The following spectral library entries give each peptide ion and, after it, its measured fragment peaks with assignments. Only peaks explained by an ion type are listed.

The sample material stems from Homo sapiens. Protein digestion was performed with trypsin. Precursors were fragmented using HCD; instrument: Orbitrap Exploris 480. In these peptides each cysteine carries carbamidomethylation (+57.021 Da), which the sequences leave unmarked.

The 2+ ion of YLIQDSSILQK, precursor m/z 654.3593
{"mz": 129.102, "int": 236} y1-H2O
{"mz": 130.085, "int": 76} y1-NH3
{"mz": 136.075, "int": 941} imm(Y)
{"mz": 147.112, "int": 161} y1
{"mz": 201.122, "int": 45} int SI
{"mz": 242.148, "int": 158} int IQ
{"mz": 244.093, "int": 50} int QD
{"mz": 249.158, "int": 999} a2
{"mz": 257.159, "int": 69} y2-H2O
{"mz": 258.144, "int": 136} y2-NH3
{"mz": 275.170, "int": 113} y2
{"mz": 277.153, "int": 593} b2
{"mz": 357.172, "int": 59} int IQD
{"mz": 388.253, "int": 238} y3
{"mz": 403.180, "int": 53} int DSSI
{"mz": 450.740, "int": 58} y8-H2O^2+
{"mz": 501.336, "int": 49} y4
{"mz": 588.369, "int": 56} y5
{"mz": 675.402, "int": 150} y6
{"mz": 790.426, "int": 317} y7
{"mz": 900.475, "int": 53} y8-H2O
{"mz": 901.461, "int": 240} y8-NH3
{"mz": 918.485, "int": 278} y8
{"mz": 1031.567, "int": 272} y9
Confidence: 99%

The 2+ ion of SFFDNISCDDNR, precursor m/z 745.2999
{"mz": 120.080, "int": 573} imm(F)
{"mz": 173.127, "int": 91} int IS-CO
{"mz": 175.118, "int": 153} y1
{"mz": 201.122, "int": 87} int IS
{"mz": 207.111, "int": 767} a2
{"mz": 230.077, "int": 48} int DN
{"mz": 235.106, "int": 326} b2
{"mz": 263.101, "int": 77} int FD
{"mz": 289.160, "int": 350} y2
{"mz": 377.143, "int": 126} int FDN
{"mz": 404.186, "int": 111} y3
{"mz": 497.198, "int": 57} b4
{"mz": 519.211, "int": 63} y4
{"mz": 679.236, "int": 138} y5
{"mz": 766.273, "int": 999} y6
{"mz": 879.355, "int": 210} y7
{"mz": 976.369, "int": 49} y8-NH3
{"mz": 993.399, "int": 243} y8
{"mz": 1091.395, "int": 47} y9-NH3
{"mz": 1108.422, "int": 289} y9
{"mz": 1255.492, "int": 221} y10
Confidence: 99%

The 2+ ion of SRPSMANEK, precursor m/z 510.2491
{"mz": 129.101, "int": 999} y1-H2O
{"mz": 130.085, "int": 590} y1-NH3
{"mz": 147.112, "int": 775} y1
{"mz": 158.091, "int": 78} int AN-CO
{"mz": 185.091, "int": 76} int PS
{"mz": 186.087, "int": 79} int AN
{"mz": 227.113, "int": 583} b2-NH3
{"mz": 244.092, "int": 122} int NE
{"mz": 244.139, "int": 274} b2
{"mz": 258.145, "int": 415} y2-H2O
{"mz": 276.155, "int": 168} y2
{"mz": 373.170, "int": 107} y3-NH3
{"mz": 388.682, "int": 92} y7^2+
{"mz": 390.196, "int": 102} y3
{"mz": 428.220, "int": 139} b4
{"mz": 501.734, "int": 177} prec-NH3^2+
{"mz": 531.267, "int": 150} a5
{"mz": 559.263, "int": 296} b5
{"mz": 602.306, "int": 279} a6
{"mz": 630.300, "int": 544} b6
{"mz": 716.350, "int": 162} a7
{"mz": 744.340, "int": 746} b7
{"mz": 776.354, "int": 278} y7
{"mz": 845.390, "int": 549} a8
{"mz": 873.386, "int": 387} b8
Confidence: 99%

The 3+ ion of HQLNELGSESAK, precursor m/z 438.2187
{"mz": 110.071, "int": 616} imm(H)
{"mz": 129.101, "int": 514} y1-H2O
{"mz": 130.085, "int": 264} y1-NH3
{"mz": 145.060, "int": 42} int GS
{"mz": 147.112, "int": 456} y1
{"mz": 199.070, "int": 80} int SE-H2O
{"mz": 217.081, "int": 61} int SE
{"mz": 218.148, "int": 179} y2
{"mz": 244.094, "int": 50} int NE
{"mz": 248.114, "int": 58} b2-H2O
{"mz": 249.096, "int": 98} b2-NH3
{"mz": 261.131, "int": 42} y5^2+
{"mz": 266.123, "int": 455} b2
{"mz": 303.137, "int": 55} b5-NH3^2+
{"mz": 305.179, "int": 259} y3
{"mz": 311.650, "int": 54} b5^2+
{"mz": 361.196, "int": 129} b3-H2O
{"mz": 379.205, "int": 207} b3
{"mz": 434.222, "int": 99} y4
{"mz": 493.248, "int": 338} b4
{"mz": 521.251, "int": 109} y5
{"mz": 560.266, "int": 112} y6-H2O
{"mz": 578.274, "int": 999} y6
{"mz": 594.296, "int": 136} a5
{"mz": 604.282, "int": 66} b5-H2O
{"mz": 605.266, "int": 96} b5-NH3
{"mz": 622.289, "int": 606} b5
{"mz": 691.360, "int": 117} y7
Confidence: 99%

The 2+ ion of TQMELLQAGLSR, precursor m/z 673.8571
{"mz": 175.118, "int": 366} y1
{"mz": 212.101, "int": 119} b2-H2O
{"mz": 230.112, "int": 877} b2
{"mz": 361.152, "int": 112} b3
{"mz": 374.174, "int": 85} int MEL
{"mz": 432.256, "int": 179} y4
{"mz": 503.292, "int": 258} y5
{"mz": 631.348, "int": 439} y6
{"mz": 744.432, "int": 558} y7
{"mz": 857.517, "int": 469} y8
{"mz": 986.557, "int": 523} y9
{"mz": 1117.597, "int": 999} y10
Confidence: 99%